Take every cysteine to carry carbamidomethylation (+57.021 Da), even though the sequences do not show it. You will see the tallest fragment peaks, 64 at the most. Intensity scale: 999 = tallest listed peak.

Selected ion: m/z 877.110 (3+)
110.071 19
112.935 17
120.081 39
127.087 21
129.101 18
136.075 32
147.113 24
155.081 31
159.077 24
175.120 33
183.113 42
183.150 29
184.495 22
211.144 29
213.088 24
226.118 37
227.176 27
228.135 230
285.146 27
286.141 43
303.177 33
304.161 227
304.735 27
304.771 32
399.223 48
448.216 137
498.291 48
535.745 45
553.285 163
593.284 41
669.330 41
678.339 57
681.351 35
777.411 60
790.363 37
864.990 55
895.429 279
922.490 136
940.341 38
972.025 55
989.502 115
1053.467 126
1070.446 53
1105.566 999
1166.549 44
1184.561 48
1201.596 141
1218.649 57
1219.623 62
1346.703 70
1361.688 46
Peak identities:
175.12  y1
304.16  y2
669.33  y5
895.43  y7
448.22  y7^2
1105.57  y9
553.29  y9^2
1218.65  y10
1346.70  y11
864.99  y15^2
922.49  y16^2
972.03  y17^2
1201.60  y21^2
228.14  b2
1184.56  b11
1166.55  b11-18
183.15  internal LP-28
211.14  internal LP
227.18  internal LL
286.14  internal DGL
399.22  internal DGLL
110.07  imm(H)
Peptide: LNNDDN(+0.98)VDGLLVQLPLPEHIDER (55%) or LNN(+0.98)DDNVDGLLVQLPLPEHIDER (45%)
Localization is not certain.
Source protein: Bifunctional methylenetetrahydrofolate dehydrogenase/cyclohydrolase, mitochondrial (MTHFD2, P13995)
Residues: 120-142
Precursor neutral mass: 2628.308 Da

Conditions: Species: Homo sapiens. Enzyme used for proteolysis: trypsin. Fragmented by HCD.